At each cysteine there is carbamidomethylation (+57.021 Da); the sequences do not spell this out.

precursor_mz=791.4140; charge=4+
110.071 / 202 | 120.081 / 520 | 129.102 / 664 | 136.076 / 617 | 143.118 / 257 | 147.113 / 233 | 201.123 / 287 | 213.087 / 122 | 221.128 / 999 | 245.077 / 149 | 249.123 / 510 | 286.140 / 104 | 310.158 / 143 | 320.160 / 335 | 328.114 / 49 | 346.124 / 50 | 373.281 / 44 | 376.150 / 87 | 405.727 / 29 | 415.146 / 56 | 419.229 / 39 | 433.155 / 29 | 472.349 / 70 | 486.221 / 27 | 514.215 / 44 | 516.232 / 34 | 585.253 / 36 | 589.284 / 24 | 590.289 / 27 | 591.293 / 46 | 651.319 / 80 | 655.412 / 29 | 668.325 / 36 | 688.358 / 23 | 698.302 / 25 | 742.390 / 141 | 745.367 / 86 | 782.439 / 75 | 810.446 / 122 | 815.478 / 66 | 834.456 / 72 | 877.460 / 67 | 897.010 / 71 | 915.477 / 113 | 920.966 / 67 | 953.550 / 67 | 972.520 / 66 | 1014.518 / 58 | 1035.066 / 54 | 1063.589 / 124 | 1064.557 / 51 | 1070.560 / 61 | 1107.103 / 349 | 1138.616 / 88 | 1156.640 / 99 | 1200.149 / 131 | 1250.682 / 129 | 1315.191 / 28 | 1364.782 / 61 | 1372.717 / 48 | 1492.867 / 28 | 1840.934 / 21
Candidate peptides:
* TFAVDETSVSGYIYHKLLGHEVEDVIIK: 0.99
Modifications: none; Elemental formula: C145H224N34O45; Calculated mass: 3161.6285 Da; Error: -0.5 ppm; Intensity explained: 73%; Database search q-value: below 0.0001; Taxon: Homo sapiens; Measured neutral mass: 3161.627 Da; Order not shown by the fragments: T1-F2, Y14-H15, G19-E21, V22-D24
Labelled peaks:
110.071: Imm-H
120.081: Imm-F
129.102: y1-H2O
136.076: Imm-Y
147.113: y1
221.128: a2
245.077: int DE
249.123: b2
286.140: int AVD
320.160: b3
328.114: int DET-H2O
346.124: int DET
373.281: y3
419.229: b4
433.155: int DETS
472.349: y4
815.478: y7
897.010: y15 2+
915.477: y24 3+
953.550: y16 2+
1035.066: y17 2+
1063.589: y18 2+
1064.557: y9-NH3
1107.103: y19 2+
1138.616: y10
1156.640: y20 2+
1200.149: y21 2+
1250.682: y22 2+
1315.191: y23 2+
1364.782: y12
1372.717: y24 2+
1492.867: y13

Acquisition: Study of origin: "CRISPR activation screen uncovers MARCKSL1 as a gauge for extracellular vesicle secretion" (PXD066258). Sample species: Homo sapiens. Proteins were proteolysed with trypsin. Which fragmentation method? HCD.